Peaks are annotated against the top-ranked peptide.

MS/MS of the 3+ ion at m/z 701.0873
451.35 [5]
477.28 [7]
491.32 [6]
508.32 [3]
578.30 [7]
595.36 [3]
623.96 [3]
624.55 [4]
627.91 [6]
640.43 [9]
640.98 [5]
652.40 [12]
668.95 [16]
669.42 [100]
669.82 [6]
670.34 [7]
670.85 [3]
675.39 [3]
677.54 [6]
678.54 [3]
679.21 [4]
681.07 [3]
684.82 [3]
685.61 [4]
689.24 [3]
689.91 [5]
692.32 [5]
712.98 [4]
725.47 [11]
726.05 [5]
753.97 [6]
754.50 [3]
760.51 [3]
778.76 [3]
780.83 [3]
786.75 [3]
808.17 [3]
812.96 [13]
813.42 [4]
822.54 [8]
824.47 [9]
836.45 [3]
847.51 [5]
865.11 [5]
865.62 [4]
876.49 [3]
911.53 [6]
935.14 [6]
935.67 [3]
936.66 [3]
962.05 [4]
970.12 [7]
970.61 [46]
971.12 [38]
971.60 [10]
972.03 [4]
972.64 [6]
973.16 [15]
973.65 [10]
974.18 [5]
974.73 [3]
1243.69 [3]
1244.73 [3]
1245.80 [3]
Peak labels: 451.35 y1, 508.32 y2, 595.36 y3, 652.40 y4, 822.54 y6, 627.91 y7(2+), 712.98 y9(2+), 812.96 y11(2+), 477.28 b2, 847.51 b6, 640.43 b7(2+), 725.47 b9(2+), 753.97 b10(2+)
Interpretation: [+304.2071]-GDAEAVK[+304.2071]GIGSGK[+304.2071]
Confidence: confident, 99%
Elemental formula: C73[13C]21H160N18[15N]6O28
Precursor mass error: +1.9 ppm
Share of listed intensity explained: 18%
Bond coverage: 8 of 12
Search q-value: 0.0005
From protein: Legumain (LGMN, G7MZ11)
Taxon: Macaca mulatta
Order not fixed by the main ion series: G1-D2, A3-E4, A5-V6, G8-I9

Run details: Taxon: Macaca mulatta. The sample was digested using trypsin. Data were collected on Orbitrap Fusion. The fragment scans are low resolution (about ±0.5 m/z).